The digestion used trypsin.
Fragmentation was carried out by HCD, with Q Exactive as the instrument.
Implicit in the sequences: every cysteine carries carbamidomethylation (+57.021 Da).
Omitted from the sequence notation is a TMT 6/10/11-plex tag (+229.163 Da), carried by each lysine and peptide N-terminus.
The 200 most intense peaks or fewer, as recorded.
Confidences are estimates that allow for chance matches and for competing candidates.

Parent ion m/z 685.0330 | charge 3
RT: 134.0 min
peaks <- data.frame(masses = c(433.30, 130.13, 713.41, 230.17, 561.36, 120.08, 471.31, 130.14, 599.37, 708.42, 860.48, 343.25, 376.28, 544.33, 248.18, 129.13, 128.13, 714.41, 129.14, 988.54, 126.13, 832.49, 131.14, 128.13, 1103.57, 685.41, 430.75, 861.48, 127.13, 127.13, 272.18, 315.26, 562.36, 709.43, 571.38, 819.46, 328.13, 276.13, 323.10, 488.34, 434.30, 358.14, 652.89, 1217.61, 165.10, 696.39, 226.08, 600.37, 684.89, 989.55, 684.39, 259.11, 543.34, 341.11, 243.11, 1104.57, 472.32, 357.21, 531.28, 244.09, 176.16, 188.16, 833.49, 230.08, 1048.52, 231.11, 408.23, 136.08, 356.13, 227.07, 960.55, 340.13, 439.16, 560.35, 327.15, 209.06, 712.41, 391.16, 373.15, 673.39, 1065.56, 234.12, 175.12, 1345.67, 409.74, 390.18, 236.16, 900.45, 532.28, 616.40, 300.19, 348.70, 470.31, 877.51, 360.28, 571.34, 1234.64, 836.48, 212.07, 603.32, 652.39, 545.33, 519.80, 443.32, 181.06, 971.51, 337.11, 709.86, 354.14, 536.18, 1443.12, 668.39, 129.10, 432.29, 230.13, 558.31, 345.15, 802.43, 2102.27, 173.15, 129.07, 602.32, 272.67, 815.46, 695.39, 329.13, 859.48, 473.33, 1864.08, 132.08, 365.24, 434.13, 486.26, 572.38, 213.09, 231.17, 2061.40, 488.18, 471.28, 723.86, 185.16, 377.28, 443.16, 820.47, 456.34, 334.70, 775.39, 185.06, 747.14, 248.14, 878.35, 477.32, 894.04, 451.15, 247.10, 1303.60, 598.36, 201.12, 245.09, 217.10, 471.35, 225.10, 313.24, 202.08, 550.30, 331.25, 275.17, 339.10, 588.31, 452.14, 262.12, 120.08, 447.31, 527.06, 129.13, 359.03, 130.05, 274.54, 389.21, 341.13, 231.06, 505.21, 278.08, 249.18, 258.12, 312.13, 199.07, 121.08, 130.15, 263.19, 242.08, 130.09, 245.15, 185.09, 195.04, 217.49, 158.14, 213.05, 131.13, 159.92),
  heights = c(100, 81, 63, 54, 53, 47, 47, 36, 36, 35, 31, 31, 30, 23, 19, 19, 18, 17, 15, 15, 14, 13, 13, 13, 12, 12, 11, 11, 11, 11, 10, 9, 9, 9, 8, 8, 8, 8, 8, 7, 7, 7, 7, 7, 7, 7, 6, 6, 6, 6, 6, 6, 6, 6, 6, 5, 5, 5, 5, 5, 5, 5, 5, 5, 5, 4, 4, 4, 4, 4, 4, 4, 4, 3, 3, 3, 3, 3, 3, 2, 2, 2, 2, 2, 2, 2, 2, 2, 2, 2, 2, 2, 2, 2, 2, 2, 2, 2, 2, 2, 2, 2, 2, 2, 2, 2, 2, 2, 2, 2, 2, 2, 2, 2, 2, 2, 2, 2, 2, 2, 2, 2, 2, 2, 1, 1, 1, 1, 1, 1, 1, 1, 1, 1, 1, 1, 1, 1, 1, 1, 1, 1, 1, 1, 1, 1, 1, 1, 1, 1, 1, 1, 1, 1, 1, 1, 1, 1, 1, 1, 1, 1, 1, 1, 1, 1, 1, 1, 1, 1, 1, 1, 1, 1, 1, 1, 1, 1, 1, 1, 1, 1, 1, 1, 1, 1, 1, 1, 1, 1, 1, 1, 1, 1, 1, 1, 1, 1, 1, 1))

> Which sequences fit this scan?
1. LQQNFQDNQFQGK - 99%

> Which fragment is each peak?
ion	m/z
y2	433.30
reporter ion	130.13
b4	713.41
whole tag	230.17
y3	561.36
imm F	120.08
b2	471.31
reporter ion	130.14
b3	599.37
y4	708.42
b5	860.48
b1	343.25
y1	376.28
y3-NH3	544.33
reporter ion	129.13
reporter ion	128.13
b4 isotope	714.41
reporter ion	129.14
b6	988.54
reporter ion	126.13
a5	832.49
reporter ion	131.14
reporter ion	128.13
b7	1103.57
b5 isotope	861.48
reporter ion	127.13
reporter ion	127.13
a1	315.26
y3 isotope	562.36
y4 isotope	709.43
a3	571.38
y5-NH3	819.46
internal FQ	276.13
y2 isotope	434.30
internal QDN	358.14
b8	1217.61
b4-NH3	696.39
b3 isotope	600.37
b6 isotope	989.55
y3-H2O	543.34
internal QN	243.11
b7 isotope	1104.57
b2 isotope	472.32
internal QD	244.09
a5 isotope	833.49
internal DN	230.08
y7-NH3	1048.52
a6	960.55
internal FQD	391.16
y7	1065.56
internal NF-CO	234.12
b9	1345.67
internal QNF	390.18
y5	836.48
y3-NH3 isotope	545.33
a2	443.32
b6-NH3	971.51
y3-NH3 2+	272.67
a3 isotope	572.38
whole tag isotope	231.17
y1 isotope	377.28
y5-NH3 isotope	820.47
internal FQ-CO	248.14
internal DN-CO	202.08
y8-H2O 2+	588.31
internal NF	262.12
reporter ion	129.13
internal NFQD	505.21
imm F isotope	121.08
reporter ion	130.15
reporter ion	131.13

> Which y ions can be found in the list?
y1, y2, y3, y4, y5 and y7.